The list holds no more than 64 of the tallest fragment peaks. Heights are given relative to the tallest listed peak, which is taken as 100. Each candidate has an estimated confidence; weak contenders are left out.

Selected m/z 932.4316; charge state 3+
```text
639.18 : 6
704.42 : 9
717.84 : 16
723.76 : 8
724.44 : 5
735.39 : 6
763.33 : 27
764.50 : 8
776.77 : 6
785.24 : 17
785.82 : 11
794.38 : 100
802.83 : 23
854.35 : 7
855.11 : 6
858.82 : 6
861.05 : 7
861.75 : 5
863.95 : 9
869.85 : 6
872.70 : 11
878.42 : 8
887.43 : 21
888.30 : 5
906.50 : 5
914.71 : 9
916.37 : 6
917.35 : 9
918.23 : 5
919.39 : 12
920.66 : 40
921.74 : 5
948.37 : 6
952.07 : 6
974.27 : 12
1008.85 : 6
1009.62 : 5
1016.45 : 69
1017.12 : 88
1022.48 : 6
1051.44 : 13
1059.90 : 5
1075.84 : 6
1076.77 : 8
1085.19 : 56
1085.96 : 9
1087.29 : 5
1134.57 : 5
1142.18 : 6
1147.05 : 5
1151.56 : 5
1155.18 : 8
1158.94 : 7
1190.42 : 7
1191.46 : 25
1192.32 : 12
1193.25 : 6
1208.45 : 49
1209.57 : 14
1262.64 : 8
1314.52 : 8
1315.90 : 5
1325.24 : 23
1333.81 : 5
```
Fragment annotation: 1134.57 is y10; 1262.64 is y12 +AG; 794.38 is y15++ +PNN; 887.43 is y17++ +GE; 952.07 is y18++ +E; 1022.48 is b8; 1208.45 is b10 +GE; 802.83 is b14++; 1325.24 is b24++; 1051.44 is a9; 1191.46 is y11 or b10-NH3
Candidate: LTYTNWNEGEPNNAGSDEDCVLLLK (0.90)
Error: -0.9 ppm; Bonds covered: 7 of 24; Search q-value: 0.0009; From protein: Mannose-binding protein C (MBL2, P11226); Location: 203-227; Protein's organism: Homo sapiens; Measured neutral mass: 2794.273 Da

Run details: Sample species: Homo sapiens. The digesting enzyme was trypsin. Data acquired on LTQ Orbitrap Velos. Fragments were measured at unit resolution, so match them within 0.5 m/z.